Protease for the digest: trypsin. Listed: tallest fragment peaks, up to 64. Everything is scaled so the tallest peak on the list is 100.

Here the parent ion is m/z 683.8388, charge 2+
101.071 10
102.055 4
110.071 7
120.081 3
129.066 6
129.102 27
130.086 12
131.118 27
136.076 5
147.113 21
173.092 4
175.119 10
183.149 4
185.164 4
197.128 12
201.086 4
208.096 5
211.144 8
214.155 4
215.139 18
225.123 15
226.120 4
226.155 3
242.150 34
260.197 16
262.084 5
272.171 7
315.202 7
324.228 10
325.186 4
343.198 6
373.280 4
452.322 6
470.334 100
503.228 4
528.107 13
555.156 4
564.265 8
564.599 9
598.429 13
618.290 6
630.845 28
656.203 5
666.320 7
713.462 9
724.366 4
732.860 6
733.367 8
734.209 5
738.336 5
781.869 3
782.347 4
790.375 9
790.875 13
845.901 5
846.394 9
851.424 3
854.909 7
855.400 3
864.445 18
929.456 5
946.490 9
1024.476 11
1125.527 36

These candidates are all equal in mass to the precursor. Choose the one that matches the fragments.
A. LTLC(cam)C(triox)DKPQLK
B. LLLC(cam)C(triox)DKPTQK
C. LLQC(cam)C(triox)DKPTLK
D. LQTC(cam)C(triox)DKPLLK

LQTC(cam)C(triox)DKPLLK, option D. b and y ions that find a matching peak: 3 for A, 1 for B, 2 for C and 12 for D.

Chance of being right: 90%
Ions assigned: immonium Q 101.071; y1-H2O 129.102; y1-NH3 130.086; y1 147.113; int PL-CO 183.149; int PL 211.144; a2 214.155; b2-NH3 225.123; int KP 226.155; b2 242.150; y2 260.197; int TC(cam) 262.084; a3 315.202; int PLL 324.228; b3-H2O 325.186; b3 343.198; y3 373.280; y4-H2O 452.322; y4 470.334; b4 503.228; int TC(cam)C(triox)D 528.107; int C(cam)C(triox)DK 555.156; y5 598.429; y10-H2O 2+ 618.290; y6 713.462; y7 864.445; y8 1024.476; y9 1125.527